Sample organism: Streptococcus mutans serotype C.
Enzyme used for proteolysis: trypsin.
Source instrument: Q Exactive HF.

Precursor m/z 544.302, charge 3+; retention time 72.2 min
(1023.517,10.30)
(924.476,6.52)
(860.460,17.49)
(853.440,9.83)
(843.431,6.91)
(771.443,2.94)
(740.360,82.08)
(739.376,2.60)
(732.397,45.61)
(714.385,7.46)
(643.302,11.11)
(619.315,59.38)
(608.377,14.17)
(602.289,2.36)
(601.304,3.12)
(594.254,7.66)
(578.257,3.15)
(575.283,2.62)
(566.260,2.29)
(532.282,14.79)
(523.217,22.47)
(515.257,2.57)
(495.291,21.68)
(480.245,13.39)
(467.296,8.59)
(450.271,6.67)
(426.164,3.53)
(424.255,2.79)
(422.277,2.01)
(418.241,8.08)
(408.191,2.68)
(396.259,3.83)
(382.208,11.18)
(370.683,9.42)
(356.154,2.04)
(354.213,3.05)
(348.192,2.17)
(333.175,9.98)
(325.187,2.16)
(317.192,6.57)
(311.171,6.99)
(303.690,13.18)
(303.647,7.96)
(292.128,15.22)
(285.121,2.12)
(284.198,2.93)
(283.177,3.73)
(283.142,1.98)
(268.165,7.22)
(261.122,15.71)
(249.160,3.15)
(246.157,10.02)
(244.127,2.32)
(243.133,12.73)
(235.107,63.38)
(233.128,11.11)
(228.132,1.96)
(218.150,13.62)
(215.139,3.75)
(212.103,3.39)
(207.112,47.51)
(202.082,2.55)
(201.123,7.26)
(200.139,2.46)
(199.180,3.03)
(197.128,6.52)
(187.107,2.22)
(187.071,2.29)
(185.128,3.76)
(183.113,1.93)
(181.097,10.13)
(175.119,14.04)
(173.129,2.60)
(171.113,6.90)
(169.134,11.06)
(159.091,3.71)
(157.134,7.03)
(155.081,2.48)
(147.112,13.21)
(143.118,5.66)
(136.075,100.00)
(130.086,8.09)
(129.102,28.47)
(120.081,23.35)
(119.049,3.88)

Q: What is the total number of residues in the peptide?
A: Residue count: 16.

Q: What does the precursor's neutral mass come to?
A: The calculation (m/z − 1.00728) × 3 returns 1629.884 Da.

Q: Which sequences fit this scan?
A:
1) LGGPVAIYQLSNTAAR | 99%

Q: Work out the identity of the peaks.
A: y1 at 175.119, y2 at 246.157, y3 at 317.192, y4 at 418.241, y5 at 532.282, y6 at 619.315, y7 at 732.397, y8 at 860.460, y9 at 1023.517, b2 at 171.113, b3 at 228.132, b4 at 325.187, b5 at 424.255, b6 at 495.291, b7 at 608.377, b8 at 771.443, y5-NH3 at 515.257, y6-H2O at 601.304, y6-NH3 at 602.289, y7-H2O at 714.385, y8-NH3 at 843.431, a2 at 143.118, a3 at 200.139, a5 at 396.259, a6 at 467.296, int GGP at 212.103, int TAA at 244.127, int PVA at 268.165, int VAI at 284.198, int GGPV at 311.171, int AIY at 348.192, immonium Y at 136.075

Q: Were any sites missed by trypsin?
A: Missed cleavages: none.

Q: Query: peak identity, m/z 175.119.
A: The peak at m/z 175.119 is y1: the last residue (R), charge 1+.